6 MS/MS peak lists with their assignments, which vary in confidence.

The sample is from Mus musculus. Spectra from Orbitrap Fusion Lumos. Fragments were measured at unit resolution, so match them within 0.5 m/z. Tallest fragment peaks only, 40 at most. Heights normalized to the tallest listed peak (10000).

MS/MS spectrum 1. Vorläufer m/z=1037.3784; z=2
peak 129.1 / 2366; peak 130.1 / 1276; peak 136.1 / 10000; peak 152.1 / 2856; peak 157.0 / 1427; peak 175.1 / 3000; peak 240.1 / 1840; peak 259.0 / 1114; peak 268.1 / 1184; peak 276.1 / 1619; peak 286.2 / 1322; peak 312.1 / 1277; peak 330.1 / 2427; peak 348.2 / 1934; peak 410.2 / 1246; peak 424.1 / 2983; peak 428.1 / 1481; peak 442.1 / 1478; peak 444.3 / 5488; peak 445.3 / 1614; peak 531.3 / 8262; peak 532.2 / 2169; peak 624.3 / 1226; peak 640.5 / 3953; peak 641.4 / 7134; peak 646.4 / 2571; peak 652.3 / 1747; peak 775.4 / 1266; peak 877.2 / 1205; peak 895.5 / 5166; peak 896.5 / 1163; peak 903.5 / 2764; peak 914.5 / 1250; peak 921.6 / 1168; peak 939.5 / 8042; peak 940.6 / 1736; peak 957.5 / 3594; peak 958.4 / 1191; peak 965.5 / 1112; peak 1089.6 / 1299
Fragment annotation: 175.1 (y1); 276.1 (y2); 444.3 (y4); 531.3 (y5); 646.4 (y6); 775.4 (y7); 903.5 (y8); 1089.6 (y10); 286.2 (b3); 268.1 (b3-H2O); 442.1 (b5-H3PO4); 445.3 (y4 iso1); 532.2 (y5 iso1)
Top candidate: [Gln->pyro-Glu]-QSSS[Phospho]SAGDSDGEQEDSPATR
Conf.: 0.30
Next best: [Gln->pyro-Glu]-QSSSSAGDS[Phospho]DGEQEDSPATR 0.30; [Gln->pyro-Glu]-QSSSS[Phospho]AGDSDGEQEDSPATR 0.20; [Gln->pyro-Glu]-QSS[Phospho]SSAGDSDGEQEDSPATR 0.10
Localization is not certain.
Measured neutral mass: 2072.742 Da

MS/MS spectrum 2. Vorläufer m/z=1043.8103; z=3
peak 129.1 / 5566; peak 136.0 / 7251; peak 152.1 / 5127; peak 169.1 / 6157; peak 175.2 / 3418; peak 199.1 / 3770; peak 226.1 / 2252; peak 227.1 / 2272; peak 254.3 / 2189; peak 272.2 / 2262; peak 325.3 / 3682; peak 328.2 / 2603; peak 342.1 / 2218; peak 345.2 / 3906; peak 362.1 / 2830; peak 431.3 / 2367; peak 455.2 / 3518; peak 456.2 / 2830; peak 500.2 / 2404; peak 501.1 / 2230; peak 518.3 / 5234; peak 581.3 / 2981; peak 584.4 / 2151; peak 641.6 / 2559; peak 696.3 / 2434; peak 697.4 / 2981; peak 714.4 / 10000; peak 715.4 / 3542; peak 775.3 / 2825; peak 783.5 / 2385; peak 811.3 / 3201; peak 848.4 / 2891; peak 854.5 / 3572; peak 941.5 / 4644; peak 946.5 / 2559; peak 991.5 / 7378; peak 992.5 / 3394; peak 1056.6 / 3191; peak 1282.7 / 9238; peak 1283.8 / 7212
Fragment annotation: 175.2 (y1); 152.1 (y2(2+)); 431.3 (y3); 518.3 (y4); 714.4 (y6); 345.2 (b3); 500.2 (y4-H2O); 697.4 (y6-NH3); 783.5 (y7-H3PO4); 941.5 (y9-H3PO4); 1056.6 (y10-H3PO4); 1282.7 (y12-H3PO4); 199.1 (b2-NH3); 328.2 (b3-NH3); 455.2 (b4-H2O); 854.5 (y8-H3PO4 or y24(3+)); 991.5 (y19-H3PO4(2+) or y18(2+)); 715.4 (y6 iso1); 1283.8 (y12-H3PO4 iso1)
Top candidate: QSEQPVKPVGPVMDDAAPEDSAS[Phospho]PVSQQR
Conf.: 0.90
Next best: nothing close
Measured neutral mass: 3128.409 Da

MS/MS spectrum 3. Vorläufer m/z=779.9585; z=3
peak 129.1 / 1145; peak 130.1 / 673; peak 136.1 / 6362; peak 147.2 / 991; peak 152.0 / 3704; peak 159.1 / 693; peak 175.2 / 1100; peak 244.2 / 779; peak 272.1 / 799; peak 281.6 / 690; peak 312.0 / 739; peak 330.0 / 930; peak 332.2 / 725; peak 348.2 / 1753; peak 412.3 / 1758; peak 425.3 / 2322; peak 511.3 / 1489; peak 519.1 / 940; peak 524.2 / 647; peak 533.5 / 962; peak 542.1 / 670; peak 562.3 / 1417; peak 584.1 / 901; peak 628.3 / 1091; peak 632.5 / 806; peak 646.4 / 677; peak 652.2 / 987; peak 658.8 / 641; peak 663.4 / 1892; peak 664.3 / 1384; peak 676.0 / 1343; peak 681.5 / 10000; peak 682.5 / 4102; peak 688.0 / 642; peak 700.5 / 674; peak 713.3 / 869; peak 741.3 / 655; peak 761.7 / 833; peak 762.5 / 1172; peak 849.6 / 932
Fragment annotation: none made
Top candidate: unassigned
Measured neutral mass: 2336.854 Da

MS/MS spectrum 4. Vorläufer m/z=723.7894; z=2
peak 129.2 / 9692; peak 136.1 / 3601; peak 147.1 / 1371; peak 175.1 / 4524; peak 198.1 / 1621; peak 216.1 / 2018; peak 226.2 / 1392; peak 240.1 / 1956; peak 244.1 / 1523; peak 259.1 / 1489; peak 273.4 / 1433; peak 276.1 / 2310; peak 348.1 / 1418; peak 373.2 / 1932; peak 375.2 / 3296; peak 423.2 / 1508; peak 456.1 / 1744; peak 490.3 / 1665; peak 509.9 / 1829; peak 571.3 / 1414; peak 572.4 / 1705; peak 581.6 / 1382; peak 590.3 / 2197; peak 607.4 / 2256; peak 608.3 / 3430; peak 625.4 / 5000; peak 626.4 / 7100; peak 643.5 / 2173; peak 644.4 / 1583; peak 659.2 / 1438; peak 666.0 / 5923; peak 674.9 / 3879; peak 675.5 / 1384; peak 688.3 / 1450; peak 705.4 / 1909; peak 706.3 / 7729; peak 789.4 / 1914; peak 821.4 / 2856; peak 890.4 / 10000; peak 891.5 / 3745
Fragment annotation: 175.1 (y1); 276.1 (y2); 375.2 (y3); 490.3 (y4); 706.3 (y6); 821.4 (y7); 659.2 (y12(2+)); 244.1 (b3); 259.1 (y2-NH3); 688.3 (y6-H2O); 890.4 (y8-H3PO4); 509.9 (y9-H3PO4(2+)); 226.2 (b3-H2O); 216.1 (a3); 674.9 (prec-H3PO4(2+)); 891.5 (y8-H3PO4 iso1)
Top candidate: EGGSKS[Phospho]DSEDVTR
Conf.: 0.95
Next best: nothing close
Measured neutral mass: 1445.564 Da

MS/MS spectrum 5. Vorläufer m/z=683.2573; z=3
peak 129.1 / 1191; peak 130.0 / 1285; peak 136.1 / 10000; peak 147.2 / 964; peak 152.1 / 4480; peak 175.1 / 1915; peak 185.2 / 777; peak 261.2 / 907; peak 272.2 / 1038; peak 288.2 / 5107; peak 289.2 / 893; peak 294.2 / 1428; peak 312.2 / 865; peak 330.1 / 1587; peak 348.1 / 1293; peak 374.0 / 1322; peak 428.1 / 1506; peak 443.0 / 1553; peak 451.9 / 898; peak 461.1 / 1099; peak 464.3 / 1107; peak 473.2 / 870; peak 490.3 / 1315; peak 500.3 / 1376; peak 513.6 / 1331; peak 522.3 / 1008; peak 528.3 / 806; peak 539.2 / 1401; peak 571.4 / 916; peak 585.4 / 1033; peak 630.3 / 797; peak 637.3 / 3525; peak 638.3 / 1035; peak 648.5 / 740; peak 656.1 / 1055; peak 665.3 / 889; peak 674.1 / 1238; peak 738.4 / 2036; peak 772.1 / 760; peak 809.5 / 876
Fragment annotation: 175.1 (y1); 288.2 (y2); 490.3 (y4); 637.3 (y5); 738.4 (y6); 809.5 (y7); 294.2 (b2); 461.1 (b3); 473.2 (y4-NH3); 464.3 (b4-H3PO4); 513.6 (b8-H3PO4(2+)); 571.4 (b9-H3PO4(2+)); 129.1 (a1); 638.3 (y5 iso1)
Top candidate: RHS[Phospho]TS[Phospho]DLS[Phospho]DATFSDIR
Conf.: 0.50
Next best: RHST[Phospho]S[Phospho]DLS[Phospho]DATFSDIR 0.25; RHS[Phospho]T[Phospho]SDLS[Phospho]DATFSDIR 0.15; RHS[Phospho]T[Phospho]S[Phospho]DLSDATFSDIR 0.05
Localization is not certain.
Measured neutral mass: 2046.750 Da

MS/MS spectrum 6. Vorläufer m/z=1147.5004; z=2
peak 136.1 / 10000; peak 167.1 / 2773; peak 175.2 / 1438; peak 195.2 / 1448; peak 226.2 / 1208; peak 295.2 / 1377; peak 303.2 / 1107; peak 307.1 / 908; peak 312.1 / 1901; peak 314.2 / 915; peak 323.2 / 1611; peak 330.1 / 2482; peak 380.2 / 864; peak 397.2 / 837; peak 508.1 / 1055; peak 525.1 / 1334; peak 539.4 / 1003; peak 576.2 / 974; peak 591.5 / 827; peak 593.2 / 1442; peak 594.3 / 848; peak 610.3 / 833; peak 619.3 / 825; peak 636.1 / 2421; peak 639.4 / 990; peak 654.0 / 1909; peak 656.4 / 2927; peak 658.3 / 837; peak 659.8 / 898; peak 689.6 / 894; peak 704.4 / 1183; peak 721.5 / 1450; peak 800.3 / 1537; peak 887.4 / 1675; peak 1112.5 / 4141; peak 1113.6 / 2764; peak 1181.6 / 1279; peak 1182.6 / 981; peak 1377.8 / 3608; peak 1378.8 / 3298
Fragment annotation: 175.2 (y1); 303.2 (y2); 656.4 (y5); 800.3 (y7); 887.4 (y8); 1112.5 (y10); 639.4 (y5-NH3); 591.5 (y11-H3PO4(2+)); 1377.8 (y13-H3PO4); 593.2 (b6-H3PO4); 721.5 (b7-H3PO4); 1181.6 (y11-H3PO4 or b11-H3PO4); 1113.6 (y10 iso1); 1378.8 (y13-H3PO4 iso1)
Top candidate: LS[Phospho]PQGQQPVS[Phospho]PQSGSPQQQR
Conf.: 0.99
Next best: nothing close
Measured neutral mass: 2292.986 Da